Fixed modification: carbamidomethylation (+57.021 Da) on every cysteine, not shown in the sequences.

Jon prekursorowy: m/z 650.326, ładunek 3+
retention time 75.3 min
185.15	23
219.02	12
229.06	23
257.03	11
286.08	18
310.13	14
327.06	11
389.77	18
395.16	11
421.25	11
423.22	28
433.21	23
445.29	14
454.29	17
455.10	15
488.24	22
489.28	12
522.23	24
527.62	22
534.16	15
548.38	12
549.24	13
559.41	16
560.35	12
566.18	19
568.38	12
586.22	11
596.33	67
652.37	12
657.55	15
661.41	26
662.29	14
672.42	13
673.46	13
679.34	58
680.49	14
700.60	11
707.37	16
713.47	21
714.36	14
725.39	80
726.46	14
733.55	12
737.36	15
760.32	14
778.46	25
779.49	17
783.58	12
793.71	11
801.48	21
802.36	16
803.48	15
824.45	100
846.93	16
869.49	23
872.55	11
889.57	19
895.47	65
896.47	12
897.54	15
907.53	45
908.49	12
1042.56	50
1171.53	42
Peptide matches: {"QQPPDLVEFAVEYFTR(+10.01)": "very high, 99%"}
Modifications: a heavy SILAC label on R16
Molecular formula: C84[13C]6H131N17[15N]4O27
Monoisotopic mass: 1947.9606 Da
From protein: cAMP-dependent protein kinase type II-alpha regulatory subunit (PRKAR2A, P13861)
Location: 24-39
Species: Homo sapiens
Residues whose order the peaks leave open: P3-D5, Y13-F14
Peak labels: y1 (185.15), y2 (286.08), y4 (596.33), y5 (725.39), y6 (824.45), y7 (895.47), y8 (1042.56), y9 (1171.53), y9^2+ (586.22), y14^2+ (846.93), b5 (566.18), b6 (679.34), b7 (778.46), b8 (907.53), b8^2+ (454.29), y5-H2O (707.37), b5-NH3 (549.24), b8-H2O^2+ (445.29), a2 (229.06), a4 (423.22), y3 or b4-H2O (433.21), b6 isotope (680.49), y5 isotope (726.46), y7 isotope (896.47), b8 isotope (908.49)

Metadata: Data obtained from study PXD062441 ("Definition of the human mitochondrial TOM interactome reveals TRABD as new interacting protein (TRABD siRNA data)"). Organism of origin: Homo sapiens. Sample conditions: strain: HEK293 Flp-In T-REx; material: whole cell lysate; medium: SILAC DMEM high glucose with 10% dialyzed FBS; time: 72 h after siRNA transfection; silac mix: TRABD siRNA versus non-targeting siRNA. Digestion of the proteins employed trypsin. The instrument was Orbitrap Ascend, and the fragmentation method was HCD. The fragment scans are low resolution (about ±0.5 m/z).